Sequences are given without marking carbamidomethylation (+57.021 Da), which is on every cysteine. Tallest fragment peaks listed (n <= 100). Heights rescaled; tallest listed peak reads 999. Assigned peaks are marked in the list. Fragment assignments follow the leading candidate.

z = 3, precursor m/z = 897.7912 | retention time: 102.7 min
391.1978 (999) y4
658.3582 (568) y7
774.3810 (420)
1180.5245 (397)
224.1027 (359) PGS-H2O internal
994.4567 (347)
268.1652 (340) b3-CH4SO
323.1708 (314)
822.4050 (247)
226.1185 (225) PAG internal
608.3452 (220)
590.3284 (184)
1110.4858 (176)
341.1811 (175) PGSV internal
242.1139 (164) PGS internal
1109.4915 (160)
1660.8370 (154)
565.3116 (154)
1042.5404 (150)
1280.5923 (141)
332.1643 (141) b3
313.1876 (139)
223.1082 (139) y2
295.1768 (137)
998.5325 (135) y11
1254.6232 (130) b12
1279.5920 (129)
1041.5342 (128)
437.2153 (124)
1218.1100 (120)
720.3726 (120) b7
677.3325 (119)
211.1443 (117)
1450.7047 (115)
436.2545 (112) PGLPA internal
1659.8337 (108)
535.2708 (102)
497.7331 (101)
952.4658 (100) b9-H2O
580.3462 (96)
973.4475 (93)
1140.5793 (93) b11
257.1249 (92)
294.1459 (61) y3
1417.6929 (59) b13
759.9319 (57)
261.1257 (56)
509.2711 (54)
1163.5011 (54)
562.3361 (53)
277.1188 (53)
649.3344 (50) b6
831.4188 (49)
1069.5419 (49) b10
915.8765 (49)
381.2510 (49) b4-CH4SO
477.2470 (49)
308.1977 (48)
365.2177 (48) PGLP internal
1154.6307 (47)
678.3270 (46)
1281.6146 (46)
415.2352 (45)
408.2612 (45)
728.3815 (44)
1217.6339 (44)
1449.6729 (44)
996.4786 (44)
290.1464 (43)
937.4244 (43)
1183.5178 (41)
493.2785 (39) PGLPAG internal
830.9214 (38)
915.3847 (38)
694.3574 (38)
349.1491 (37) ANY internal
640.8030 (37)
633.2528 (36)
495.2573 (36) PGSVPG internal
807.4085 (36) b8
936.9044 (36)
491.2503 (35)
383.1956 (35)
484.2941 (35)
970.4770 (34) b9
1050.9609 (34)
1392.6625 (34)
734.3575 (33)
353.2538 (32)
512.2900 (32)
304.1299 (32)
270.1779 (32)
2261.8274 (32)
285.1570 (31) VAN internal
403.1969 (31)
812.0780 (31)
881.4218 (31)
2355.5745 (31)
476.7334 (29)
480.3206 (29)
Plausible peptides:
  LAM(ox)LGFASYVANYYIPGSVPGLPAGF 99%
PTMs: oxidation on M3; Formula: C129H187N27O34S; Monoisotopic mass: 2690.3454 Da; Share of listed intensity explained: 40%; Protein: Uncharacterized protein (PTTT1_LOCUS23007, A0A8J9S702); Position in protein: 123-148; Protein's organism: Phaeodactylum tricornutum

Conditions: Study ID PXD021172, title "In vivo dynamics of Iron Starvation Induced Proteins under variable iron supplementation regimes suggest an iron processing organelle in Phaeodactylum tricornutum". The biological source of the sample is Phaeodactylum tricornutum. Conditions of this sample: material: cells. The sample was digested using trypsin. The data come from Q Exactive Plus.